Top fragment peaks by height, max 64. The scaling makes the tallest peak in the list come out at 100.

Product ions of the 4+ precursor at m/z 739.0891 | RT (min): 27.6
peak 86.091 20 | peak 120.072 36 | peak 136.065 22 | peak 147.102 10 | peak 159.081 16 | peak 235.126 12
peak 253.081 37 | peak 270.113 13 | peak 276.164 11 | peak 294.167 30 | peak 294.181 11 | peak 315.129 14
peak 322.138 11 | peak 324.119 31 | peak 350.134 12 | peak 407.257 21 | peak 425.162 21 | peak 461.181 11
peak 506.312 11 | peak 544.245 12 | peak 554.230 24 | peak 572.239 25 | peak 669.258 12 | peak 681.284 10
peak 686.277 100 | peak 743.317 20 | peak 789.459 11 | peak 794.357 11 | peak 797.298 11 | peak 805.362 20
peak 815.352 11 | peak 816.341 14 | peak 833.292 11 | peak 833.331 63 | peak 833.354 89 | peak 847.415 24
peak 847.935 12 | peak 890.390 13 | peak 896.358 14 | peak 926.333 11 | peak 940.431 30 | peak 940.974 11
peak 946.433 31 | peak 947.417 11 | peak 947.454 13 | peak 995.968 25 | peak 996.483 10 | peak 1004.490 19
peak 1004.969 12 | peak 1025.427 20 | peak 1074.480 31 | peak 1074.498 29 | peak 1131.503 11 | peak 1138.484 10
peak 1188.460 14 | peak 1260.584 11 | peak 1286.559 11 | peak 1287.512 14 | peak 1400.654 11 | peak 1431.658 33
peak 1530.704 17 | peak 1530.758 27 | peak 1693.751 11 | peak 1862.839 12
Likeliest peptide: DHATFNFLQWYVSEQH(+57.02)EEEVLFK
Confidence: 40%
Could also be: DHATFNFLQWYVSEQHEEE(+57.02)VLFK 10%; DHATFNFLQWYVSEQHE(+57.02)EEVLFK 10%; DHATFNFLQWYVSEQHEE(+57.02)EVLFK 10%
Too few site-determining ions to place the modification firmly.
Fragment annotation for the first candidate: 294.18 [y2], 407.26 [y3], 506.31 [y4], 1431.66 [y11], 1530.76 [y12], 1693.75 [y13], 847.42 [y13^2], 940.43 [y14^2], 1004.49 [y15^2], 253.08 [b2], 324.12 [b3], 425.16 [b4], 572.24 [b5], 686.28 [b6], 833.35 [b7], 946.43 [b8], 1074.50 [b9], 1260.58 [b10], 805.36 [b13^2], 276.16 [y2-H2O], 1862.84 [y14-NH3], 995.97 [y15-NH3^2], 554.23 [b5-H2O], 669.26 [b6-NH3], 815.35 [b7-H2O], 816.34 [b7-NH3], 544.25 [a5], 996.48 [y15-NH3^2 13C]

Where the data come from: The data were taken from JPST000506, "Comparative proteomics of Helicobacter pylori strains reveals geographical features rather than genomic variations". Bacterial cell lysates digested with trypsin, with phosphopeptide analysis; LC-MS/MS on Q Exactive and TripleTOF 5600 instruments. Recorded for this sample: organism: Helicobacter pylori. The protease used was trypsin.